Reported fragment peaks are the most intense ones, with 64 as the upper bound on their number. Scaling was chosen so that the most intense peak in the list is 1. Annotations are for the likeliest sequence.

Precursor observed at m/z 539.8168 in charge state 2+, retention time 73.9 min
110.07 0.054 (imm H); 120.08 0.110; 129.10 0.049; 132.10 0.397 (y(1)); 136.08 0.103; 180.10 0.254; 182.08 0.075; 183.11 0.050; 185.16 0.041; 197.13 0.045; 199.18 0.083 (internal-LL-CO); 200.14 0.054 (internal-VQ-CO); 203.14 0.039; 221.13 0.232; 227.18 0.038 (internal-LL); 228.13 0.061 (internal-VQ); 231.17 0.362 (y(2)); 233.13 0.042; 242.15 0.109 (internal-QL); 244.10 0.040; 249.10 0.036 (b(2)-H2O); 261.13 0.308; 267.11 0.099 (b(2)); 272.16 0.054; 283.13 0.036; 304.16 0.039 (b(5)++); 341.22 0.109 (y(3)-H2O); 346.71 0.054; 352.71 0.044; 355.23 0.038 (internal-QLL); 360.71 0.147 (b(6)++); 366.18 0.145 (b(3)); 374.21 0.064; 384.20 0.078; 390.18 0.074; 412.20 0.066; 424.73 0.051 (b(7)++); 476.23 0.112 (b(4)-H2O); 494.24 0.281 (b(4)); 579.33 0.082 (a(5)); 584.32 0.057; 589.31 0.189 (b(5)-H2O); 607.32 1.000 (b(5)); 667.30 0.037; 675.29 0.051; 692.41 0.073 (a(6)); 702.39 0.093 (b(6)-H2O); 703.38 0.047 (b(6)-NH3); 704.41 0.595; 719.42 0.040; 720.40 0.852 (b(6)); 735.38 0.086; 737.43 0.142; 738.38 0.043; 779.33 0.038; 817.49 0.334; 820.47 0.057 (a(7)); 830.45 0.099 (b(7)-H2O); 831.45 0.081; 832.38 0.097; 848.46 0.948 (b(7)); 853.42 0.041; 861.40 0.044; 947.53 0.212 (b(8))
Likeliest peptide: EHVQLLQVI
Estimated confidence: secure
Competing matches: none
Share of listed intensity explained: 62% | Cleavages seen: 7 of 8 | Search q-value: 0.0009 | Observed mass: 1077.619 Da | Stretches of unproven order: E1-H2

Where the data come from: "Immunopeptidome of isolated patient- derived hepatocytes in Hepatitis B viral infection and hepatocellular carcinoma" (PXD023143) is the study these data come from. The sample derives from Homo sapiens. Sample details: extract: HLA-I bound peptides (immunoprecipitation). The spectra come from peptides that were not subjected to protease digestion. Which instrument and fragmentation? Orbitrap Fusion Lumos and HCD.